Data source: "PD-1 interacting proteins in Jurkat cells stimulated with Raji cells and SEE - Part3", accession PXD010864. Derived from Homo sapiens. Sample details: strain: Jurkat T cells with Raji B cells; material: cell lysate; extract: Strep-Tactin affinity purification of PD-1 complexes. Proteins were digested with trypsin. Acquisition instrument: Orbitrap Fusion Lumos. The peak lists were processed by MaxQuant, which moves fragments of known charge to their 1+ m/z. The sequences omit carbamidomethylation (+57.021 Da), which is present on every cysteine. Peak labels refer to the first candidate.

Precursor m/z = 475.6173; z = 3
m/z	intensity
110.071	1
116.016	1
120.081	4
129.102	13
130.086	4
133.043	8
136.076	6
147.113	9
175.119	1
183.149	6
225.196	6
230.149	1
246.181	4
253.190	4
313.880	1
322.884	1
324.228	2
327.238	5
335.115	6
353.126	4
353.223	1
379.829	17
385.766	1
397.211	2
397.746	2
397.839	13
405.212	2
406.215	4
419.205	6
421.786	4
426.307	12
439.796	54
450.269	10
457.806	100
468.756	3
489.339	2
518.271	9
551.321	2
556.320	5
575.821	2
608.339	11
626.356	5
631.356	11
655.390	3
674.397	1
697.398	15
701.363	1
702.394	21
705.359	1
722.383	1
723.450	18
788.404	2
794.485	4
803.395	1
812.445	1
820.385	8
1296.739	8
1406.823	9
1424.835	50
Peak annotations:
imm(H)	110.071
imm(F)	120.081
y1-18	129.102
y1-17	130.086
y1	147.113
y6-18(2+)	353.223
y7(2+)	397.746
b3	419.205
b8(2+)	468.756
y4	489.339
b4	518.271
b10(2+)	575.821
y11-17(2+)	626.356
b5	631.356
a6	674.397
b6	702.394
y6	723.450
y7	794.485
p	1424.835
Leading candidate: RFDVLAPHLTKK (high, 99%)
Modified residues: none
Chemical formula: C66H109N19O16
Calculated monoisotopic mass: 1423.8300 Da
Share of listed intensity explained: 33%
Bond coverage: 7 of 11
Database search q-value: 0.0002
Organism: Homo sapiens
Neutral mass: 1423.830 Da